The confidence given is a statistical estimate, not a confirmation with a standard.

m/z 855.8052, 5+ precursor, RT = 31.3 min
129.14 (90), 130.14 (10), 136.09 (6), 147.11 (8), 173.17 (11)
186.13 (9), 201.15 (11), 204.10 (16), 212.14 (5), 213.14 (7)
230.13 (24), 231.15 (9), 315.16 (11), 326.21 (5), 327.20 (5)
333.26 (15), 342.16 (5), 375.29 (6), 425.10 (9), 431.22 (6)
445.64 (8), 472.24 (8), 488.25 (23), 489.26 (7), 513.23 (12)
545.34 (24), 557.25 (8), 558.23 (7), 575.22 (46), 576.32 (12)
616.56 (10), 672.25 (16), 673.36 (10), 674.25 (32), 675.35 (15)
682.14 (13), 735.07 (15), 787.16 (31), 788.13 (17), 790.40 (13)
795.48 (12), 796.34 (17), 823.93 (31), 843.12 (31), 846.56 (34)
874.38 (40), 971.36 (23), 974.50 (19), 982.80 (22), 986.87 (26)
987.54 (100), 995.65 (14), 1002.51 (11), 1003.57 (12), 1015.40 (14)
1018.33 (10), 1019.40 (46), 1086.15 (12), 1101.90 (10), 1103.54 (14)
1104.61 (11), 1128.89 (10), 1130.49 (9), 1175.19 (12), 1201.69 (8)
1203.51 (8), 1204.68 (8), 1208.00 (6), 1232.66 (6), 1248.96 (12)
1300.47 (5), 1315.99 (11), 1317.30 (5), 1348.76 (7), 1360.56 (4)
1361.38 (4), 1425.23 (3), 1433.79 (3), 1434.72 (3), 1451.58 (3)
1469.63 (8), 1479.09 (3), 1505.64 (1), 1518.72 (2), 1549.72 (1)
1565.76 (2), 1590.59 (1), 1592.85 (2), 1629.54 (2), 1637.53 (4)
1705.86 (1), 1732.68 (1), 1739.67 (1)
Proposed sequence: VTKPDLVHQEAVDKEESYESSGEHESLTM[Oxidation]ESLKPDEGK selected as M+1, probability 0.90
Modified residues: oxidation on M29; Elemental formula: C180H285N47O71S; Calculated monoisotopic mass: 4272.9856 Da; Intensity explained: 28%; Organism: Mus musculus; Observed mass: 4273.990 Da (M+1 peak); Order not shown by the fragments: V1-T2, P4-V12, D13-Y18, E19-S20, S21-S26, L27-T28, E30-K33, P34-D35
Peak assignments:
m/z 129.14: y1-H2O
m/z 136.09: imm(Y)
m/z 147.11: y1
m/z 173.17: a2
m/z 186.13: y2-H2O
m/z 201.15: b2
m/z 204.10: y2
m/z 315.16: y3-H2O
m/z 333.26: y3
m/z 431.22: y4-NH3
m/z 545.34: y5
m/z 575.22: y10^2
m/z 790.40: y14^2 or y21^3
m/z 971.36: b26^3
m/z 995.65: y18^2
m/z 1002.51: y9
m/z 1103.54: y20^2
m/z 1232.66: y11-H2O
m/z 1315.99: y35^3
m/z 1433.79: y13-NH3
m/z 1434.72: y13-NH3 isotope
m/z 1479.09: y26^2

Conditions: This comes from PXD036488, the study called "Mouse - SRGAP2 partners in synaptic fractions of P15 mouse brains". Origin (species): Mus musculus. Recorded for this sample: strain: Swiss; material: brain synaptic membrane fraction; time: postnatal day 15; extract: co-immunoprecipitation, on-bead tryptic digest. The proteins had been digested by trypsin. Precursors were fragmented using HCD; instrument: Orbitrap Fusion. Low-resolution MS/MS; allow 0.5 m/z on fragment masses.